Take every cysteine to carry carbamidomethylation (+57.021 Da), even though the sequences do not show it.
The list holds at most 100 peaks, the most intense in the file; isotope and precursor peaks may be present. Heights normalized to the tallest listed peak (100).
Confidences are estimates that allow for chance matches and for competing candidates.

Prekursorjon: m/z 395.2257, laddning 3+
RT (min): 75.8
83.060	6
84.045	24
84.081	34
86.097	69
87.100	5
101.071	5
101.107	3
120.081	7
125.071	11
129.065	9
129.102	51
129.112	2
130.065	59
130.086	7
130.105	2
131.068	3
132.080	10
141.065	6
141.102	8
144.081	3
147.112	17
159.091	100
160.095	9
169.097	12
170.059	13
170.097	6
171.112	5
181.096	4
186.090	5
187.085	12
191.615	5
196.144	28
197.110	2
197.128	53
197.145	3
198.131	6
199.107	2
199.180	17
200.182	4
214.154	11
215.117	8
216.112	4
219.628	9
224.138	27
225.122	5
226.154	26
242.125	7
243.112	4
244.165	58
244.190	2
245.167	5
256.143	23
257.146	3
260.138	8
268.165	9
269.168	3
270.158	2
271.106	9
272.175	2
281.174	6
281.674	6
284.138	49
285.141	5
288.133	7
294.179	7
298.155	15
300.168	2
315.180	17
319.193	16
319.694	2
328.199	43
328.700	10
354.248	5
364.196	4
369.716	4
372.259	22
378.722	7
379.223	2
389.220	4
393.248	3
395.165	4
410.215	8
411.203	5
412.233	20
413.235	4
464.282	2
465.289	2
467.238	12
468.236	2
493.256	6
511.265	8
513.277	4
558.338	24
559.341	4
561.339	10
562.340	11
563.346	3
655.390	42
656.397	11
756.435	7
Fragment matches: y1 = 147.112 | y2 = 244.165 | y3 = 372.259 | y4 = 558.338 | y5 = 655.390 | y5++ = 328.199 | y6 = 756.435 | y6++ = 378.722 | y1-H2O = 129.102 | y1-NH3 = 130.086 | y2-H2O = 226.154 | y3-H2O = 354.248 | y6-H2O++ = 369.716 | b2-H2O = 224.138 | b2-NH3 = 225.122 | b3-H2O = 410.215 | b3-NH3 = 411.203 | b4-H2O = 511.265 | a1 = 101.071 | a2 = 214.154 | parent-H2O+++ = 389.220 | PWK internal = 412.233 | TPWK internal = 513.277 | imm(Q-NH3) = 84.045 | imm(K-NH3) = 84.081 | imm(L/I) = 86.097 | imm(K) = 101.107 | imm(W) = 159.091 | imm(L/I) iso1 = 87.100 | imm(W) iso1 = 160.095 | y2 iso1 = 245.167 | y5++ iso1 = 328.700 | y6++ iso1 = 379.223 | PWK internal iso1 = 413.235 | y4 iso1 = 559.341 | y5 iso1 = 656.397
Best hit: QLWTPWKPK (prob. 99%)
Elemental formula: C59H86N14O12 | Monoisotopic mass: 1182.6550 Da | Share of listed intensity explained: 54% | Cleavages seen: 6 of 8 | From protein: Phospholipid scramblase (MEDL_27430, A0A8S3S5J4) | Protein's organism: Mytilus edulis | Observed mass: 1182.655 Da | Residues the ladder does not order: Q1-W3

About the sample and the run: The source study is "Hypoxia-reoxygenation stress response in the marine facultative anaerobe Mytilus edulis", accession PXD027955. This one is from Mytilus edulis. Experimental condition: material: digestive gland mitochondria; extract: phosphoprotein enrichment; treatment: hypoxia-reoxygenation (10 min anoxia, 15 min reoxygenation). Digestion enzyme: trypsin. Acquisition instrument: Q Exactive.